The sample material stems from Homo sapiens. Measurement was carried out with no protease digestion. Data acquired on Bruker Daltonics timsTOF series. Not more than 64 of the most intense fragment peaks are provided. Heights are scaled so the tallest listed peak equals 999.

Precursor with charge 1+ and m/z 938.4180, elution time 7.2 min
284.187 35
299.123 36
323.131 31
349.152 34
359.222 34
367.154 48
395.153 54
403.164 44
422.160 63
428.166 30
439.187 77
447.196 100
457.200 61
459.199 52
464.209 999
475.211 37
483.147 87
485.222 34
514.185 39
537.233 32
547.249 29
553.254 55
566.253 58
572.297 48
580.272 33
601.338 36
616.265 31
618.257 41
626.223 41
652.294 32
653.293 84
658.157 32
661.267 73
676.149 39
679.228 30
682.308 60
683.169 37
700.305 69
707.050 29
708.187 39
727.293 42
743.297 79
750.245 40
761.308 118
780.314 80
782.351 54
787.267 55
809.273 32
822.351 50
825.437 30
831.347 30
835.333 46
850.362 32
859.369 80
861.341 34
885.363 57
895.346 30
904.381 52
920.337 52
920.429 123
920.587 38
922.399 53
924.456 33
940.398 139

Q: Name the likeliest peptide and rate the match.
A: GTQSTPQGY, 98%

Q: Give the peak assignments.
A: 464.209 -> y4; 920.429 -> prec-H2O; 447.196 -> y4-NH3; 780.314 -> y7; 700.305 -> b7; 457.200 -> b5-H2O; 682.308 -> b7-H2O; 367.154 -> y3; 475.211 -> b5; 349.152 -> y3-H2O; 652.294 -> y6; 547.249 -> y5-H2O

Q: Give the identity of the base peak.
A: That's y4 at m/z 464.209, in other words the last 4 residues (PQGY), charge 1+.